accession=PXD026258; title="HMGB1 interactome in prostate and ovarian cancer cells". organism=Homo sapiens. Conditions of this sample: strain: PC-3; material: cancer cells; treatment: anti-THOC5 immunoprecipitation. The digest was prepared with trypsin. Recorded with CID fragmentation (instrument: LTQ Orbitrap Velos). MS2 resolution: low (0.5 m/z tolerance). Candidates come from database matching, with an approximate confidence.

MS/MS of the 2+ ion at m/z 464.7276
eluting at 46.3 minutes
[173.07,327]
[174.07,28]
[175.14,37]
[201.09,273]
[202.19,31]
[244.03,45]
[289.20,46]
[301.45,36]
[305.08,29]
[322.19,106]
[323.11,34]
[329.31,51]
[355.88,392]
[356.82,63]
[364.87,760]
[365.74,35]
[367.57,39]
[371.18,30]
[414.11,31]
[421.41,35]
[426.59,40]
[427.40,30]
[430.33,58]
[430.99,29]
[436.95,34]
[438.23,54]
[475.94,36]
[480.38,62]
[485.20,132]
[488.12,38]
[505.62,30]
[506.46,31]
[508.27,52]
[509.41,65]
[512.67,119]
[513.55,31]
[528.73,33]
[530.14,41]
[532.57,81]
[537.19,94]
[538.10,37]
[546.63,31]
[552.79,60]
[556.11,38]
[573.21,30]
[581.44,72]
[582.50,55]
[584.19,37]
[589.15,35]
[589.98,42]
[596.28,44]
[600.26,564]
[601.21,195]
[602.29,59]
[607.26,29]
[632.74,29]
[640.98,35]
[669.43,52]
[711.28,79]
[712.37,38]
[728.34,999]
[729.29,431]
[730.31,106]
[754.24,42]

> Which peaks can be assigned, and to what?
y5 728.34
y5^2 364.87
y4 600.26
y5 M+1 729.29
y5-18^2 355.88
a2 173.07
b2 201.09
y4 M+1 601.21
y3 485.20
y2 322.19
y5-17 711.28
b6 754.24
y5-17 M+1 712.37
y1 175.14
b5 607.26

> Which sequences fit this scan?
SLQDYFR - 0.99

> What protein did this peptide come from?
THO complex subunit 1 (THOC1, Q96FV9), residues 240 to 246.

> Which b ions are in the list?
b2, b5 and b6.

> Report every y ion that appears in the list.
y1, y2, y3, y4 and y5.